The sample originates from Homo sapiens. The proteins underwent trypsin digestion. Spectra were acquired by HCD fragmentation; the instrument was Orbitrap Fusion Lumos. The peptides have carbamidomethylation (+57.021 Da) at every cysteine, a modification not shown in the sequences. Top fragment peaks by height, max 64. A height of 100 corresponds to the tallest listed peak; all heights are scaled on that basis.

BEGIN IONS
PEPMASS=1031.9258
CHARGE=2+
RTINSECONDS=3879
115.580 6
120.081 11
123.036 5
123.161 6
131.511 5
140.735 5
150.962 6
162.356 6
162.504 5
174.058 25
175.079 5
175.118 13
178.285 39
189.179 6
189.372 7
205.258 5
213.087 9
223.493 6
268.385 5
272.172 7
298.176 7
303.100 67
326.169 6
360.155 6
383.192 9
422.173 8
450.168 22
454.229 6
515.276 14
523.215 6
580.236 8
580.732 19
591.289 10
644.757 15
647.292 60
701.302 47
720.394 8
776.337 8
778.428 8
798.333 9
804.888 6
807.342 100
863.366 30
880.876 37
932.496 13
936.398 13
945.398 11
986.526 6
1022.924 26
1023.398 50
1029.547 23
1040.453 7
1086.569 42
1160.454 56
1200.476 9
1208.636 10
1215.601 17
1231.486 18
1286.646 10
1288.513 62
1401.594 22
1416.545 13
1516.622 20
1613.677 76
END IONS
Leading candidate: (+42.01)-MEFPDLGAHCSEPSCQR, 0.99
Modified residues: acetylation on the N-terminus; Elemental formula: C84H127N25O30S3; Calculated mass: 2061.8343 Da; Precursor error: +1.3 ppm; Protein: AN1-type zinc finger protein 2B (ZFAND2B, Q8WV99); Measured neutral mass: 2061.837 Da
Marked peaks:
| m/z | ion |
|---|---|
| 175.118 | y1 |
| 647.292 | y5 |
| 776.337 | y6 |
| 863.366 | y7 |
| 1023.398 | y8 |
| 1160.454 | y9 |
| 580.732 | y9²⁺ |
| 1231.486 | y10 |
| 1288.513 | y11 |
| 644.757 | y11²⁺ |
| 1401.594 | y12 |
| 701.302 | y12²⁺ |
| 1516.622 | y13 |
| 1613.677 | y14 |
| 807.342 | y14²⁺ |
| 880.876 | y15²⁺ |
| 945.398 | y16²⁺ |
| 174.058 | b1 |
| 303.100 | b2 |
| 450.168 | b3 |
| 1040.453 | b9 |
| 1200.476 | b10 |
| 1416.545 | b12 |
| 798.333 | y14-H2O²⁺ |
| 936.398 | y16-H2O²⁺ |
| 422.173 | a3 |
| 1022.924 | p-H2O²⁺ |
| 213.087 | int. PD |
| 326.169 | int. PDL |
| 360.155 | int. FPD |
| 383.192 | int. PDLG |
| 454.229 | int. PDLGA |
| 591.289 | int. PDLGAH |
| 120.081 | F immonium |